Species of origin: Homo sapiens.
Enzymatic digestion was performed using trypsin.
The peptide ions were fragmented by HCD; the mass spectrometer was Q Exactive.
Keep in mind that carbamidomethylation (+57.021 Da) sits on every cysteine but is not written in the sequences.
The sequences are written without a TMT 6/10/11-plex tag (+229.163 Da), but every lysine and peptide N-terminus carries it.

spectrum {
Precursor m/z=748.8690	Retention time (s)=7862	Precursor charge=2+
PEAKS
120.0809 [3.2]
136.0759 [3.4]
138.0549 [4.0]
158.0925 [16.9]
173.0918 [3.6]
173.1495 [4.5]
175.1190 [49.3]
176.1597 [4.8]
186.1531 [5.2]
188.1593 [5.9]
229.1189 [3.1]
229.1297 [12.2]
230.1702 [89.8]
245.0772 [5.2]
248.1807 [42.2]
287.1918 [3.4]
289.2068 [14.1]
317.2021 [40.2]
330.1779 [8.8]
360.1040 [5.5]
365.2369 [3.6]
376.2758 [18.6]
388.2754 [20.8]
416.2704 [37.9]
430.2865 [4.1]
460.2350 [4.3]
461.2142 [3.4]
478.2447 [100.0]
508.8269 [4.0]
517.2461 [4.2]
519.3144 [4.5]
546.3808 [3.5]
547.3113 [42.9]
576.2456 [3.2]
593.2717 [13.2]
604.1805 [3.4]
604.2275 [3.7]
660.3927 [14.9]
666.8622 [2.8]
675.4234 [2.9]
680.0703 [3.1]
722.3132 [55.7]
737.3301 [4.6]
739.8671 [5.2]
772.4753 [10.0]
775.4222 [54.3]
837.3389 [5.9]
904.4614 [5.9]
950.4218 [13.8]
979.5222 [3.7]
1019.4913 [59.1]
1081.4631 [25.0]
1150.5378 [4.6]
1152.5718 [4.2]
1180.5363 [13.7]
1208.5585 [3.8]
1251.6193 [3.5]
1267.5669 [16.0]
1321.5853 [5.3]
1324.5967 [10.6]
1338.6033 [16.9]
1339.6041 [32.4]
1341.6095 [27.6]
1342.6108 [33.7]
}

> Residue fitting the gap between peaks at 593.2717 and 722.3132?
Spacing 129.0415 -> glutamate (E), residue mass 129.0426.

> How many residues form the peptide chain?
11 amino acid residues.

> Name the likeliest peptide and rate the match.
SVMIDEDMTAR
Estimated confidence: high, 99%

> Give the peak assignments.
| m/z | ion |
|---|---|
| 158.09 | y1-NH3 |
| 173.09 | int TA |
| 175.12 | y1 |
| 229.12 | int ID |
| 229.13 | y2-NH3 |
| 230.17 | tag ion |
| 245.08 | int DE |
| 289.21 | a1 |
| 317.20 | b1 |
| 330.18 | y3-NH3 |
| 360.10 | int DED |
| 388.28 | a2 |
| 416.27 | b2 |
| 460.24 | y4-H2O |
| 461.21 | y4-NH3 |
| 478.24 | y4 |
| 519.31 | a3 |
| 547.31 | b3 |
| 576.25 | y5-NH3 |
| 593.27 | y5 |
| 660.39 | b4 |
| 722.31 | y6 |
| 739.87 | precursor-H2O^2+ |
| 775.42 | b5 |
| 837.34 | y7 |
| 904.46 | b6 |
| 950.42 | y8 |
| 1019.49 | b7 |
| 1081.46 | y9 |
| 1150.54 | b8 |
| 1180.54 | y10 |

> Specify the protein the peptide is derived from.
Scaffold protein ILK (ILK, Q13418), residues 324 to 334.